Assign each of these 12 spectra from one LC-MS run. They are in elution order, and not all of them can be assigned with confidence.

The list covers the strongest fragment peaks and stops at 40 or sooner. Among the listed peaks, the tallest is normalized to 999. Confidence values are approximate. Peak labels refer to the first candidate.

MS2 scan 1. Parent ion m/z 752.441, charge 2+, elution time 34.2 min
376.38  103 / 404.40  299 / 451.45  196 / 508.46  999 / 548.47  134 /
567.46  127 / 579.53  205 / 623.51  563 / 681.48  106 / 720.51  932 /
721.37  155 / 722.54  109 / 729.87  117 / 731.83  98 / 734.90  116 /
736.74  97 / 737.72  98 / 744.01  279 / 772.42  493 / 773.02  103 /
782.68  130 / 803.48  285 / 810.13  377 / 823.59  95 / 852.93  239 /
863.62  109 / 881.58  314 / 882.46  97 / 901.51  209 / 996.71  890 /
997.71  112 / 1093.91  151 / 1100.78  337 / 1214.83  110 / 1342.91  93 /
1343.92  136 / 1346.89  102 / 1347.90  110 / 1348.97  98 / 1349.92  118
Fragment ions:
mz,ion
451.45,y1 +K(tmtpro)
508.46,y2 +G
623.51,y3 +N(deam)
722.54,y4 +V
823.59,y5 +T
1100.78,y7 +YN
404.40,b1 +(tmtpro)-V
567.46,b2 +Y
681.48,b3 +N
782.68,b4 +T
881.58,b5 +V
996.71,b6 +N(deam)
863.62,b5-H2O
376.38,a1
882.46,b5 isotope
997.71,b6 isotope
Best hit: (tmtpro)-VYNTVN(deam)GK(tmtpro)
Reliability: 0.99
PTMs: a TMTpro tag on the N-terminus, deamidation on N6 and a TMTpro tag on K8 | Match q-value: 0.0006 | Observed mass: 1502.867 Da

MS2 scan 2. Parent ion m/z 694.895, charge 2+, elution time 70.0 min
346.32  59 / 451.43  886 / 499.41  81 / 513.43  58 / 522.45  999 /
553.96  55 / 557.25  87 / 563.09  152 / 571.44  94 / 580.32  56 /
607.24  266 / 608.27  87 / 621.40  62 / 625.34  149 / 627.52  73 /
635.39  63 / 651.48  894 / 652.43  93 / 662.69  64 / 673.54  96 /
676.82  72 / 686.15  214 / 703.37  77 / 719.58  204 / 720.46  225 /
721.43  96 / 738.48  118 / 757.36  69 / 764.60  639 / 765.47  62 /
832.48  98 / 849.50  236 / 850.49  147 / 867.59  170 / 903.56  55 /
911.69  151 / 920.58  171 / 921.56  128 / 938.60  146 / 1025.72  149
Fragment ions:
mz,ion
451.43,y1 +K(tmtpro)
522.45,y2 +A
651.48,y3 +E
764.60,y4 +L
911.69,y5 +F
1025.72,y6 +N
513.43,y6++
563.09,y7++ +V
625.34,b5
738.48,b6 +L
867.59,b7 +E
938.60,b8 +A
553.96,y7-H2O++
346.32,b3-H2O
720.46,b6-H2O
849.50,b7-H2O
920.58,b8-H2O
686.15,prec-H2O++
652.43,y3 isotope
765.47,y4 isotope
Best hit: YTVNFLEAK(tmtpro)
Reliability: 0.99
PTMs: a TMTpro tag on K9 | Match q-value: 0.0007 | Observed mass: 1387.775 Da

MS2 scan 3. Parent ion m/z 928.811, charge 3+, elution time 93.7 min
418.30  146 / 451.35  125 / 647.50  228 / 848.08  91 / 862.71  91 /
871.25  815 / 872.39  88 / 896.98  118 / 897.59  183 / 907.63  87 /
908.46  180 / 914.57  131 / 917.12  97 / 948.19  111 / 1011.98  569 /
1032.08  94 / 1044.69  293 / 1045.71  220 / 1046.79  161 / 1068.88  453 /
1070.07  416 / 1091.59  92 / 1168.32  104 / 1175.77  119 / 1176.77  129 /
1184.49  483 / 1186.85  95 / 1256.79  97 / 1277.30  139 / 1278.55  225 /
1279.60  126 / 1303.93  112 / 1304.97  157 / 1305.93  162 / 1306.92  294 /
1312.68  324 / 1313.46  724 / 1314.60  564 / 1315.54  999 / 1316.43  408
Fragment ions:
mz,ion
451.35,y1 +K(tmtpro)
1044.69,y7
1278.55,y9 +PD(na)
848.08,y13++
948.19,y15++ +TV
1184.49,y21++
418.30,b1 +(tmtpro)-I
647.50,b4 +GGD
871.25,b15++
1186.85,b10-H2O
1176.77,a10
897.59,y6 or y14++
1045.71,y7 isotope
1279.60,y9 isotope
Best hit: (tmtpro)-IGGDAATTVNNSTPDFGFGGQK(tmtpro), carrying a sodium ion in place of a proton (+21.982 Da) at an undetermined site
Reliability: 0.40
Observed mass: 2783.411 Da

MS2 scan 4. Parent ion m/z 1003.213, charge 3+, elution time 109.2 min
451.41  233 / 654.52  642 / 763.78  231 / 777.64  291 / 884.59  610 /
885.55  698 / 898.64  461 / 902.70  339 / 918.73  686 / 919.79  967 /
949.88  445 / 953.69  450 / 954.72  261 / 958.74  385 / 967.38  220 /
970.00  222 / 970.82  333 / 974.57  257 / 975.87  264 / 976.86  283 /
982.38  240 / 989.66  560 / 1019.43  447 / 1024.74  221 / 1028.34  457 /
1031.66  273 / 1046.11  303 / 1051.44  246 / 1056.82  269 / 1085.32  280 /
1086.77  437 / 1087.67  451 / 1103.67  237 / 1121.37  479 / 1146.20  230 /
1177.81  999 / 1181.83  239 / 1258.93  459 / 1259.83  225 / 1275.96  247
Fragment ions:
mz,ion
654.52,y6
953.69,y9 +GEI
1024.74,y10 +A
777.64,b11++
898.64,b13++ +LE
1028.34,b16++ +STA
1056.82,b17++ +G
1121.37,b18++ +E
1177.81,b19++ +I
1275.96,b21++ +PV
954.72,y9 isotope
Best hit: K(tmtpro)TFSHELSDFGLESTAGEIPVVAIR
Reliability: 0.85
PTMs: a TMTpro tag on K1 | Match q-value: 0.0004 | Observed mass: 3006.617 Da

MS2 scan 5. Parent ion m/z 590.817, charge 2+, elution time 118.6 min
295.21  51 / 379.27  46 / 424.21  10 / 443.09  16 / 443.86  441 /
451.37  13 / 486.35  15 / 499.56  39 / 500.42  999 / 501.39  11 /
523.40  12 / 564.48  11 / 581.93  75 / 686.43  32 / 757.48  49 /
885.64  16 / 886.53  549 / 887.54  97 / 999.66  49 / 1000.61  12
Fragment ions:
mz,ion
295.21,y2 +LY
424.21,y3 +E
523.40,b2 +(tmtpro)-AF
686.43,b3 +Y
757.48,b4 +A
886.53,b5 +E
999.66,b6 +L
581.93,prec-H2O++
887.54,b5 isotope
1000.61,b6 isotope
Best hit: (tmtpro)-AFYAELY
Reliability: 0.99
PTMs: a TMTpro tag on the N-terminus | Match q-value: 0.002 | Observed mass: 1179.619 Da

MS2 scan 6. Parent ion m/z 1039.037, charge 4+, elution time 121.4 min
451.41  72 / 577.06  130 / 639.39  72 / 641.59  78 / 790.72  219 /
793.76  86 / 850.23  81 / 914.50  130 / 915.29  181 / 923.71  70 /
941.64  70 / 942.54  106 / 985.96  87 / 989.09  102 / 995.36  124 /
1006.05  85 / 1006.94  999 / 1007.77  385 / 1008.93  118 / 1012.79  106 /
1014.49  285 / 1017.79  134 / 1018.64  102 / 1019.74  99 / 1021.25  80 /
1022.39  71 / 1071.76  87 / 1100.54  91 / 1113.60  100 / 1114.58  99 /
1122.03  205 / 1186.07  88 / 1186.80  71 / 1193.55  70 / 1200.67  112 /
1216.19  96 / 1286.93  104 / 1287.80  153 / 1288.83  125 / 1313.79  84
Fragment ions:
mz,ion
639.39,y5
942.54,y8 +STD
1113.60,y10 +GN
1200.67,y11 +S
577.06,b7++
641.59,b8++ +E
790.72,b11++ +AQV
1006.94,b12++ +K(tmtpro)
Best hit: (tmtpro)-SLYQENLEAQVK(tmtpro)PC(cam)LELSLQSGNSTDFTTDR picked at isotope +1
Reliability: 0.80
Observed mass: 4152.119 Da (M+1 peak)

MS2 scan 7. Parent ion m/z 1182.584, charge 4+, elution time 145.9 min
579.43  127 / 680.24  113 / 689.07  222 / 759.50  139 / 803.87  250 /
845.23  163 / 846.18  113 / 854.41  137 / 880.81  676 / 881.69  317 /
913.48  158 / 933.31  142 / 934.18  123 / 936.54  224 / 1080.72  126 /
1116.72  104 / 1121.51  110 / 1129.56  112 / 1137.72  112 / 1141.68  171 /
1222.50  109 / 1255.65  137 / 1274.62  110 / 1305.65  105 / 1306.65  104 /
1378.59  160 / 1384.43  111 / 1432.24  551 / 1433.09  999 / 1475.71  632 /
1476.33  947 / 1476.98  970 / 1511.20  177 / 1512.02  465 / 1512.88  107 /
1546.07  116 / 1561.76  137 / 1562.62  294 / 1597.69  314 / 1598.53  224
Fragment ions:
mz,ion
579.43,y2 +QK(tmtpro)
1475.71,y23++
1511.20,y24++ +A
1561.76,y25++ +T
680.24,b4
936.54,b6 +QQ
1137.72,b9 +GSG
1305.65,b11 +PA
689.07,b12++ +A
1597.69,b30++
933.31,y13++ or b18++
1080.72,b8 or y6-H2O
1306.65,b11 isotope
Best hit: (tmtpro)-AGSC(cam)QQGSGPAASAATASPQLSSEIENLMSQGYSYQDIQK(tmtpro) picked at isotope +1
Reliability: 0.55
Next best: (tmtpro)-AGSC(cam)QQGSGPAASAATASPQLSSEIENLMSQGYSYQ(deam)DIQK(tmtpro) 0.10
Observed mass: 4726.307 Da (M+1 peak)

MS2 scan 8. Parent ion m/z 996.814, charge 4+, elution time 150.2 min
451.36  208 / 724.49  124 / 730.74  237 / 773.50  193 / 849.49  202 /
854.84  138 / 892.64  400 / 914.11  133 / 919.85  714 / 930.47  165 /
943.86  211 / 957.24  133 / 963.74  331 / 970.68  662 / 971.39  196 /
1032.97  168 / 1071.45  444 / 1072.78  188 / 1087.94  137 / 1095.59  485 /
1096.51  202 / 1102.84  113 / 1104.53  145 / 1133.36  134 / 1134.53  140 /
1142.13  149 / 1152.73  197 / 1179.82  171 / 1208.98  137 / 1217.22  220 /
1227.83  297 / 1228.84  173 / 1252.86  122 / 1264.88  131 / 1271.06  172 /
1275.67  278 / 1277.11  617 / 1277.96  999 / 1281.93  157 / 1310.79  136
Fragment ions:
mz,ion
773.50,y7
1227.83,y11
1095.59,y14++ +PK(tmtpro)K(tmtpro)
730.74,y14+++
1152.73,y15++ +N(deam)
1217.22,y16++ +E
1281.93,y17++ +E
892.64,y18+++ +L
849.49,b6
919.85,b17+++
1071.45,b21+++
1104.53,b22+++ +V
1142.13,b23+++ +L
1179.82,b24+++ +L
1271.06,b27+++ +SSV
1208.98,b25+++ or y16-NH3++
1228.84,y11 isotope
Best hit: (tmtpro)-LSESGAIMTDLEEN(deam)PK(tmtpro)K(tmtpro)PIEDVLLSSVR
Reliability: 0.75
Observed mass: 3983.227 Da

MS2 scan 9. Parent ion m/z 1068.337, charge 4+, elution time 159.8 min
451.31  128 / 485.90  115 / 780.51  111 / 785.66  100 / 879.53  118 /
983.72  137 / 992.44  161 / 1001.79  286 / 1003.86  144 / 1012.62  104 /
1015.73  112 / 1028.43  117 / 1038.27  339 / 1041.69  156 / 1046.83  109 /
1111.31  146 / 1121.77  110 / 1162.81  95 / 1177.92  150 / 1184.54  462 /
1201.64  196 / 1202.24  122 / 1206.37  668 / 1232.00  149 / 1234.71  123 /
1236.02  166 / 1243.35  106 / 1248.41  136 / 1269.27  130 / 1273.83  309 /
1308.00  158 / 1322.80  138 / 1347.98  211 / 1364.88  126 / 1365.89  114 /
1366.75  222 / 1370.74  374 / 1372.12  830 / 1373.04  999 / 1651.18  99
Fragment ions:
mz,ion
451.31,y1 +K(tmtpro)
485.90,y3++ +SK(tmtpro)
1232.00,y13++
983.72,y17+++
1012.62,y18+++ +S
780.51,b5
879.53,b6 +V
992.44,b7 +I
1121.77,b8 +E
1234.71,b9 +I
1177.92,b16++
1243.35,b17++ +M
1308.00,b18++ +E
1273.83,b26+++
Best hit: (tmtpro)-MGSSLVIEISEEEVNK(tmtpro)MESQLQNDSK(tmtpro)K(tmtpro) picked at isotope +1
Reliability: 0.25
Next best: (tmtpro)-MGSSLVIEISEEEVNK(tmtpro)MESQLQN(deam)DSK(tmtpro)K(tmtpro) 0.25; (tmtpro)-MGSSLVIEISEEEVN(deam)K(tmtpro)MESQLQNDSK(tmtpro)K(tmtpro) 0.15; (tmtpro)-MGSSLVIEISEEEVNK(tmtpro)MESQLQ(deam)NDSK(tmtpro)K(tmtpro) 0.10
Observed mass: 4269.319 Da (M+1 peak)

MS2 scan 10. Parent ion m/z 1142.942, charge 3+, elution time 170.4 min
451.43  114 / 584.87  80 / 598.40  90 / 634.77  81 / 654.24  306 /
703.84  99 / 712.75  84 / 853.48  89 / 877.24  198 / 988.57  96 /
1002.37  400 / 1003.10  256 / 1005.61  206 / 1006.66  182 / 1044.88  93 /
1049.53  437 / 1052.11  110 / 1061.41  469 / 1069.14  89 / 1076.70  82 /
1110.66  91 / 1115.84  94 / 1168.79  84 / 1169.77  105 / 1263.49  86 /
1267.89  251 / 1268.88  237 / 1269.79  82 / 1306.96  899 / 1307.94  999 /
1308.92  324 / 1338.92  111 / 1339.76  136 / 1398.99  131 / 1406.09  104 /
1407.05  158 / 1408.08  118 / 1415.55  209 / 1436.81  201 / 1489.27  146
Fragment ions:
mz,ion
451.43,y1 +K(tmtpro)
598.40,y2 +F
1306.96,y8
654.24,y8++
1406.09,y9 +V
703.84,y9++
1044.88,y15++
1169.77,b8
1339.76,b10 +VA
1061.41,b17++
1415.55,b23++
1052.11,b17-H2O++
Best hit: (tmtpro)-SLDAQ(deam)SVYVATDSESYVPELQQLFK(tmtpro)
Reliability: 0.25
Next best: (tmtpro)-SLDAQSVYVATDSESYVPELQQLFK(tmtpro) picked at isotope +1 0.20; (tmtpro)-SLDAQSVYVATDSESYVPELQ(deam)QLFK(tmtpro) 0.20; (tmtpro)-SLDAQSVYVATDSESYVPELQQ(deam)LFK(tmtpro) 0.15
Observed mass: 3425.804 Da

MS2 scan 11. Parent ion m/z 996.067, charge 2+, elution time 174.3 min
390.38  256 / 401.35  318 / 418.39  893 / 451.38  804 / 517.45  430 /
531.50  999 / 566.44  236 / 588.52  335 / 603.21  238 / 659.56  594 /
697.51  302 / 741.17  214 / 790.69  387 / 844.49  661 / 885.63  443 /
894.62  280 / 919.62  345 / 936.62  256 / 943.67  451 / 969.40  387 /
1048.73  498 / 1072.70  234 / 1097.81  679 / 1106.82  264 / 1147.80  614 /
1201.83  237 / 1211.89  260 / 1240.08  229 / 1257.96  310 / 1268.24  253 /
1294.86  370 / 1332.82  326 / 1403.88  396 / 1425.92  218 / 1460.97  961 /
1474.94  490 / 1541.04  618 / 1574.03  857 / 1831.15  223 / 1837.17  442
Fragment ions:
mz,ion
401.35,y3 +LLR
894.62,y7
1106.82,y9 +LV
1460.97,y13
1574.03,y14 +L
418.39,b1 +(tmtpro)-L
531.50,b2 +L
885.63,b6
1097.81,b8 +LV
1211.89,b9 +N
390.38,a1
Best hit: (tmtpro)-LLPADALVNC(triox)DLLLR
Reliability: 0.35
Observed mass: 1990.119 Da

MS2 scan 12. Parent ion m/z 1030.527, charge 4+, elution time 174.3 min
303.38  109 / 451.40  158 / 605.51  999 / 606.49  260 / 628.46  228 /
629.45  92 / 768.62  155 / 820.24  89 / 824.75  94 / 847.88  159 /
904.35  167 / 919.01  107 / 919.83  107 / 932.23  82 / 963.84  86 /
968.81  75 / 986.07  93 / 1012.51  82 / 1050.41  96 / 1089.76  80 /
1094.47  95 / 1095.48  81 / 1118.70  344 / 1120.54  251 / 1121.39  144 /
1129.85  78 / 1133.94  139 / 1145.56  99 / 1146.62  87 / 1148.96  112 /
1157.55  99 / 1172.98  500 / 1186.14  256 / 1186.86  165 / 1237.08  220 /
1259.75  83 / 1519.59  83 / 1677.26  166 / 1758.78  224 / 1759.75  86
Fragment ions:
mz,ion
451.40,y1 +K(tmtpro)
605.51,y3 +PG
303.38,y3++
768.62,y4 +Y
968.81,y6 +EA
932.23,y13++
1157.55,y17++
628.46,b6
904.35,b17++
1050.41,b19++ +YE
606.49,y3 isotope
629.45,b6 isotope
Best hit: NPFGLVPVLENSQGQLIYESAITC(cam)EYLDEAYPGK(tmtpro)
Reliability: 0.60
Observed mass: 4118.079 Da

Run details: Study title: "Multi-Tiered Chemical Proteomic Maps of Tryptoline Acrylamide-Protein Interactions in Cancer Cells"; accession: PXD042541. Biological source: Homo sapiens. Proteolysis was carried out with trypsin. Fragmentation by CID. MS2 resolution: low (0.5 m/z tolerance).